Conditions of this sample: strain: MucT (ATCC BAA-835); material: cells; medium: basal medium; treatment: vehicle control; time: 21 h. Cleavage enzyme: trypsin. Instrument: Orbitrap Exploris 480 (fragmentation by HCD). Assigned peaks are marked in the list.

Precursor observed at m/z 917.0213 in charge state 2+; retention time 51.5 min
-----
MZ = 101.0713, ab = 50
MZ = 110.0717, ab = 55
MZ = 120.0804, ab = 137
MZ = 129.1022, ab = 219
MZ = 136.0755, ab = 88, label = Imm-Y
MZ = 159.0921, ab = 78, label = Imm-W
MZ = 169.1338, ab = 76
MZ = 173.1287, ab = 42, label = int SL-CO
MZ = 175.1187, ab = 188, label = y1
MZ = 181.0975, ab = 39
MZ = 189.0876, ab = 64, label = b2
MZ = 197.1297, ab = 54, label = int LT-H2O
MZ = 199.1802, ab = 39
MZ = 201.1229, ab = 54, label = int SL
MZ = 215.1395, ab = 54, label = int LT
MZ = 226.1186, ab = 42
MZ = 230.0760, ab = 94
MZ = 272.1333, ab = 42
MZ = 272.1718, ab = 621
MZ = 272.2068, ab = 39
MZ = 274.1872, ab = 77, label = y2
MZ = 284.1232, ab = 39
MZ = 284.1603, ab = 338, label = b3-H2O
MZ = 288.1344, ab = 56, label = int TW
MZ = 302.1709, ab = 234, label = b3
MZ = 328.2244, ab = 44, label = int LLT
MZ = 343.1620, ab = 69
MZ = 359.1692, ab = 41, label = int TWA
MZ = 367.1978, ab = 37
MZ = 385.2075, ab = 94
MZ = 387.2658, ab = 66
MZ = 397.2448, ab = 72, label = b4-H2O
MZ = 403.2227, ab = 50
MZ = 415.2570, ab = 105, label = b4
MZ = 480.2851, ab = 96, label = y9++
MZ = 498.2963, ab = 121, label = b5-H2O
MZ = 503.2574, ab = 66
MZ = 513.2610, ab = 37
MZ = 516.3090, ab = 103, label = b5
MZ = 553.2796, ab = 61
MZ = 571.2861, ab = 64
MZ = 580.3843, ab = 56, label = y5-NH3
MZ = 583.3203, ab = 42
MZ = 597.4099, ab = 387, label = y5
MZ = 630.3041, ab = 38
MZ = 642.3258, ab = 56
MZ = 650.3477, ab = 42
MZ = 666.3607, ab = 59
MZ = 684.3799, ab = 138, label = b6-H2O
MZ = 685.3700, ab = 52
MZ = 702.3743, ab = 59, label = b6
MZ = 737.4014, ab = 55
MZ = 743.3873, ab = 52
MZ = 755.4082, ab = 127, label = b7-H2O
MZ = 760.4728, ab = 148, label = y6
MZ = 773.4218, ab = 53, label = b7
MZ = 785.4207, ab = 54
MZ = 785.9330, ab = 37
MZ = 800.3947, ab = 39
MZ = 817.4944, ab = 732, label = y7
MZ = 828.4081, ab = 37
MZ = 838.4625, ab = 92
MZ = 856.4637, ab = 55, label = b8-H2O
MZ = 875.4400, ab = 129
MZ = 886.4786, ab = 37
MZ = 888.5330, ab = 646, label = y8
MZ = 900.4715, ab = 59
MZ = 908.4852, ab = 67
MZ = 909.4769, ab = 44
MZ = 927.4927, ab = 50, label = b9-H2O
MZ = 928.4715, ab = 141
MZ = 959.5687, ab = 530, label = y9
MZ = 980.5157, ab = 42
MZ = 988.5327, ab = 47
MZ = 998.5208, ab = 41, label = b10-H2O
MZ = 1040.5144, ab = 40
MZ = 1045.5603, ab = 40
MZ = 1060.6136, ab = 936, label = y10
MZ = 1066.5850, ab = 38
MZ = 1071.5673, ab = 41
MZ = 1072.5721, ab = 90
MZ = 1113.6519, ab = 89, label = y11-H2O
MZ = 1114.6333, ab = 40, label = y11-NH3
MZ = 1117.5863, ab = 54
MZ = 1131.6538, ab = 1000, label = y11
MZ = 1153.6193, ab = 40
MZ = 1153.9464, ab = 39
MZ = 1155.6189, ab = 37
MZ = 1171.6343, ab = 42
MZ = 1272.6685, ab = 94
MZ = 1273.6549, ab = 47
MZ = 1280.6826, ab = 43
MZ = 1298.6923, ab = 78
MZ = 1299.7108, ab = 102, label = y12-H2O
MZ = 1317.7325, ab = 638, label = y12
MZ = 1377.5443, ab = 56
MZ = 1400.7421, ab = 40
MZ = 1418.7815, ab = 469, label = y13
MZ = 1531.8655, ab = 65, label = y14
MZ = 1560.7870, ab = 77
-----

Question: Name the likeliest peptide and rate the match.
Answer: TSLLTWATAAGYPLLVR (almost certain)

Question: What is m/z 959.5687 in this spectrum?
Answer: mz=959.5687; ion=y9; description=the last 9 residues (AAGYPLLVR), charge 1+